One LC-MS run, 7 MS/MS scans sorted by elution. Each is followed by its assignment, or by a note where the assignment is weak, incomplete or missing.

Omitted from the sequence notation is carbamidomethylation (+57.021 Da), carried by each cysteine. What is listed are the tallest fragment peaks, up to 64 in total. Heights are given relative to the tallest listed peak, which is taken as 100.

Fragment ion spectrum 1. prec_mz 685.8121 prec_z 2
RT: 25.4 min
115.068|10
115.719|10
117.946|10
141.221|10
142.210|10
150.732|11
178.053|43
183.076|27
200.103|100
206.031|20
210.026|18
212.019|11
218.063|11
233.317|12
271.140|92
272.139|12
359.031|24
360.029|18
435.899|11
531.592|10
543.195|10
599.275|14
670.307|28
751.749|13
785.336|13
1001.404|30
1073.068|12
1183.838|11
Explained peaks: 599.275 [y6], 670.307 [y7], 785.336 [y8], 1001.404 [y10], 200.103 [b2], 271.140 [b3], 183.076 [b2-NH3]
Sequence: AQAVSEDAGGNEGR[Label:13C(6)15N(4)]
Estimated confidence: high, 90%

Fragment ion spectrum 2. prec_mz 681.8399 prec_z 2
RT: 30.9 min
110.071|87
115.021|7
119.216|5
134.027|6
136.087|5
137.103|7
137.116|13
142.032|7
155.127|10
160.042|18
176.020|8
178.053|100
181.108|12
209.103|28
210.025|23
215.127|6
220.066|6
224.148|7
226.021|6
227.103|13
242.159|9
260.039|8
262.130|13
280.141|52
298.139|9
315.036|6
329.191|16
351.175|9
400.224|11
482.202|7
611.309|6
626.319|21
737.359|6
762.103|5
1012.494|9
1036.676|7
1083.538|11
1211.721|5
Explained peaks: 155.127 [y1], 242.159 [y2], 329.191 [y3], 400.224 [y4], 626.319 [y6], 1012.494 [y10], 1083.538 [y11], 280.141 [b3], 351.175 [b4], 737.359 [b8], 137.116 [y1-H2O], 224.148 [y2-H2O], 262.130 [b3-H2O], 181.108 [internal-AH-CO], 209.103 [internal-AH], 227.103 [internal-PE], 298.139 [internal-PEA], 110.071 [immonium H]
Sequence: AAHASADLPEASSK[Label:13C(6)15N(2)]
Estimated confidence: very high, 99%

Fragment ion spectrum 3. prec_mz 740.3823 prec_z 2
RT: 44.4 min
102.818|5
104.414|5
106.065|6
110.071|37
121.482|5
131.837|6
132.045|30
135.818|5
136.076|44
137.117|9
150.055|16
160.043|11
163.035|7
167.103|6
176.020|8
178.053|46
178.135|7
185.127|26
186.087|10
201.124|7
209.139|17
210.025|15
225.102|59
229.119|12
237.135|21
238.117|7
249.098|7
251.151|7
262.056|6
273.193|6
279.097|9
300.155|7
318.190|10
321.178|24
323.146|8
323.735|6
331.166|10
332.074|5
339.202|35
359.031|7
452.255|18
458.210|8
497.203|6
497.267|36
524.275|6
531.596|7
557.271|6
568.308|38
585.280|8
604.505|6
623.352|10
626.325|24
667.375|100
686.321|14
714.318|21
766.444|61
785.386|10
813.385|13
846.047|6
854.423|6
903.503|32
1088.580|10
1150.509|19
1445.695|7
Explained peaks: 185.127 [y1], 339.202 [y3], 497.267 [y5], 568.308 [y6], 667.375 [y7], 766.444 [y8], 903.503 [y9], 452.255 [y9++], 1088.580 [y11], 626.325 [y12++], 229.119 [b2], 714.318 [b6], 813.385 [b7], 201.124 [a2], 686.321 [a6], 186.087 [internal-GQ], 209.139 [internal-HV-CO], 237.135 [internal-HV], 279.097 [internal-DY], 323.146 [internal-GQH], 110.071 [immonium H], 136.076 [immonium Y]
Sequence: LDYGQHVVAGTPGR[Label:13C(6)15N(4)]
Estimated confidence: very high, 99%

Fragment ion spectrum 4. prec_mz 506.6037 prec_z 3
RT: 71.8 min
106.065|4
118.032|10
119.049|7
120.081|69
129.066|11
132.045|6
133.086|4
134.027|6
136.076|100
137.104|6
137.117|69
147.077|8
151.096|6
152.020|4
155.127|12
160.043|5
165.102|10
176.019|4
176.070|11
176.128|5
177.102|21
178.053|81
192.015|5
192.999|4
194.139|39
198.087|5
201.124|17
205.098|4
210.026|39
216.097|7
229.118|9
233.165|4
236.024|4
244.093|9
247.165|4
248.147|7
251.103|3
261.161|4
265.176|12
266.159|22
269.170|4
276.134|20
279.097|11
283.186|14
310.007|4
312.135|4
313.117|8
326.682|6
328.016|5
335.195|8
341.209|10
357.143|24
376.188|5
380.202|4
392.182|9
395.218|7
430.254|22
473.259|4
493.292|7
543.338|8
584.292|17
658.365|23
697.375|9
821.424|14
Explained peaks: 155.127 [y1], 283.186 [y2], 430.254 [y3], 543.338 [y4], 658.365 [y5], 821.424 [y6], 205.098 [b2], 341.209 [b3], 584.292 [b5], 697.375 [b6], 137.117 [y1-H2O], 265.176 [y2-H2O], 266.159 [y2-NH3], 177.102 [a2], 376.188 [internal-DIF], 380.202 [internal-K[Label:13C(6)15N(2)]DQ], 392.182 [internal-IYD], 120.081 [immonium F], 136.076 [immonium Y]
Sequence: GFK[Label:13C(6)15N(2)]DQIYDIFQK[Label:13C(6)15N(2)]
Estimated confidence: very high, 99%

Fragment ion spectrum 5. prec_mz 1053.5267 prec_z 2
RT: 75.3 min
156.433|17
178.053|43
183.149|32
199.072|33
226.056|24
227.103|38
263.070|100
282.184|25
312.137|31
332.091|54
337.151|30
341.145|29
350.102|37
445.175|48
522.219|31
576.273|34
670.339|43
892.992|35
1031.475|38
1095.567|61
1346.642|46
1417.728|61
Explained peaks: 670.339 [y5], 1346.642 [y11], 263.070 [b2], 350.102 [b3], 576.273 [b5], 1031.475 [y8-NH3], 199.072 [b2-CH4SO], 332.091 [b3-H2O], 445.175 [b4-H2O]
Sequence: M[Oxidation]DSLLIAGQINTYCQNIK[Label:13C(6)15N(2)]
Estimated confidence: high, 90%

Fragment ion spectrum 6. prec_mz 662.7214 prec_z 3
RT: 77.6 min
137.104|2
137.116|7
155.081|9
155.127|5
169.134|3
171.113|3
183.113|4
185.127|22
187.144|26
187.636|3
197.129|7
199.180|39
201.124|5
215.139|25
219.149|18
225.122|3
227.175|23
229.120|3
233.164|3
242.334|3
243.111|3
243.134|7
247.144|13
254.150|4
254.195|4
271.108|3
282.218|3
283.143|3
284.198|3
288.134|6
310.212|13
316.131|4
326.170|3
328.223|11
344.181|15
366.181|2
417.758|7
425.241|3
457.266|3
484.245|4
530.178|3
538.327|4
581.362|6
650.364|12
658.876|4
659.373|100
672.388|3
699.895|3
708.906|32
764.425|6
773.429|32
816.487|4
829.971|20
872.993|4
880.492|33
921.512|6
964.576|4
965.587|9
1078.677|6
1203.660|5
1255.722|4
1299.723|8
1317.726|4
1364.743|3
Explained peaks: 185.127 [y1], 581.362 [y5], 417.758 [y7++], 1317.726 [y12], 659.373 [y12++], 708.906 [y13++], 773.429 [y14++], 829.971 [y15++], 880.492 [y16++], 227.175 [b2], 328.223 [b3], 816.487 [y7-H2O], 1203.660 [y11-NH3], 1299.723 [y12-H2O], 650.364 [y12-H2O++], 699.895 [y13-H2O++], 764.425 [y14-H2O++], 310.212 [b3-H2O], 199.180 [a2], 155.081 [internal-PG], 169.134 [internal-VP-CO], 183.113 [internal-VT-H2O], 187.144 [internal-LT-CO], 197.129 [internal-VP], 201.124 [internal-VT], 215.139 [internal-LT], 225.122 [internal-LE-H2O], 229.120 [internal-EV], 243.134 [internal-LE], 254.150 [internal-SR[Label:13C(6)15N(4)]], 326.170 [internal-EVP], 344.181 [internal-TLE], 457.266 [internal-LTLE]
Sequence: LLTLEVPGVTESR[Label:13C(6)15N(4)]PSVLR[Label:13C(6)15N(4)]
Estimated confidence: high, 90%

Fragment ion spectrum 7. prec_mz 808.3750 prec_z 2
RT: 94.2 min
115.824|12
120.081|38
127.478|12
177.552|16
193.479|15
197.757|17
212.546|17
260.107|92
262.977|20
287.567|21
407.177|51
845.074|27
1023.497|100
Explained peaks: 1023.497 [y8], 260.107 [b2], 407.177 [b3], 120.081 [immonium F]
Sequence: MQFWPASYLCFR[Label:13C(6)15N(4)]
Estimated confidence: moderate, 75%

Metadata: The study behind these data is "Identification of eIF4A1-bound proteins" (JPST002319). In terms of species, the sample is from Homo sapiens. The sample: strain: HEK293; material: cells; extract: streptavidin pulldown; silac mix: light naive cells vs heavy SBP-tagged eIF4A1-expressing cells. The protease used was trypsin. The instrument was Q Exactive.